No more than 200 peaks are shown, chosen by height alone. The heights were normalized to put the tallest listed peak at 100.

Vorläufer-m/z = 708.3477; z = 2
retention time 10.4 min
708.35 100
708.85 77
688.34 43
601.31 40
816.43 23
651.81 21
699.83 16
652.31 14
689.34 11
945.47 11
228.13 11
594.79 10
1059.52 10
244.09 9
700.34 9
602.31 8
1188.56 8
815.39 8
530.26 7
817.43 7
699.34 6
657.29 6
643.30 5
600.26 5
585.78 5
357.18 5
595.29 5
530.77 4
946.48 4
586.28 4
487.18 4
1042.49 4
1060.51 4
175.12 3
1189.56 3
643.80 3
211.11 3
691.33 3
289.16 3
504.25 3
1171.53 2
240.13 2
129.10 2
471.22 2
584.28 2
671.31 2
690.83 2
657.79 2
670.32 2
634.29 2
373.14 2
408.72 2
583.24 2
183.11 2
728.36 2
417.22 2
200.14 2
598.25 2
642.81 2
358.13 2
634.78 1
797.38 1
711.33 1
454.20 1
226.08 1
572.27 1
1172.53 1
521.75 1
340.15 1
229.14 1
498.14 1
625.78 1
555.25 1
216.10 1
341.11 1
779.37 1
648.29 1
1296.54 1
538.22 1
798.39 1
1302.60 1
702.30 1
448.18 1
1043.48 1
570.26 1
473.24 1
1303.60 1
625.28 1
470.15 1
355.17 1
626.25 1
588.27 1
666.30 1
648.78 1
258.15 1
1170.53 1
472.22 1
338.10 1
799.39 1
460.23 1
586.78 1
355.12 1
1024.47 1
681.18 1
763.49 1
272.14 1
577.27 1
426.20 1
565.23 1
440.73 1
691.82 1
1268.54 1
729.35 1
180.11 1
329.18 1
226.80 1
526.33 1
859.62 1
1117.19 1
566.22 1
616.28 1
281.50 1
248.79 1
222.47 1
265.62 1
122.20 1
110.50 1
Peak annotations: y1 = 175.12, y2 = 289.16, y3 = 417.22, y4 = 504.25, y5 = 601.31, y6 = 688.34, y7 = 816.43, y7++ = 408.72, y8 = 945.47, y8++ = 473.24, y9 = 1059.52, y9++ = 530.26, y10 = 1188.56, y10++ = 594.79, y11 = 1302.60, y11++ = 651.81, b2 = 228.13, b3 = 357.18, b4 = 471.22, b5 = 600.26, b6 = 728.36, b7 = 815.39, y2-NH3 = 272.14, y5-NH3 = 584.28, y6-H2O = 670.32, y6-NH3 = 671.31, y9-NH3 = 1042.49, y9-NH3++ = 521.75, y10-NH3 = 1171.53, y10-H2O++ = 585.78, y11-H2O++ = 642.81, y11-NH3++ = 643.30, b2-NH3 = 211.11, b3-NH3 = 340.15, b4-NH3 = 454.20, b5-NH3 = 583.24, b6-NH3 = 711.33, b7-H2O = 797.38, a2 = 200.14, a3 = 329.18, a5 = 572.27, precursor-H2O++ = 699.34, precursor-NH3++ = 699.83, precursor++ = 708.35, internal SQ = 216.10, internal NE-H2O = 226.08, internal EK-H2O = 240.13, internal NE = 244.09, internal EK = 258.15, internal ENE-H2O = 355.12, internal NEN = 358.13, internal ENE = 373.14, internal NENE = 487.18, b2 isotope = 229.14, y9++ isotope = 530.77, y10-H2O++ isotope = 586.28, y10-H2O++ 2nd isotope = 586.78, y10++ isotope = 595.29, y5 isotope = 602.31, y11-NH3++ isotope = 643.80, y11++ isotope = 652.31, y6 isotope = 689.34, precursor-NH3++ isotope = 700.34, precursor++ isotope = 708.85, b7-H2O isotope = 798.39, b7-H2O 2nd isotope = 799.39, y7 isotope = 817.43, y8 isotope = 946.48, y10-NH3 isotope = 1172.53, y10 isotope = 1189.56, y11 isotope = 1303.60
Likeliest peptide: INENEKSPSQNR - 0.99
PTMs: none
Molecular formula: C56H94N20O23
Theoretical neutral mass: 1414.6801 Da
Precursor mass error: +0.5 ppm
Explained intensity: 90%
Neutral mass: 1414.681 Da

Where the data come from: Conditions of this sample: run type: standard. Dissociation method: HCD. Source: synthetic peptides.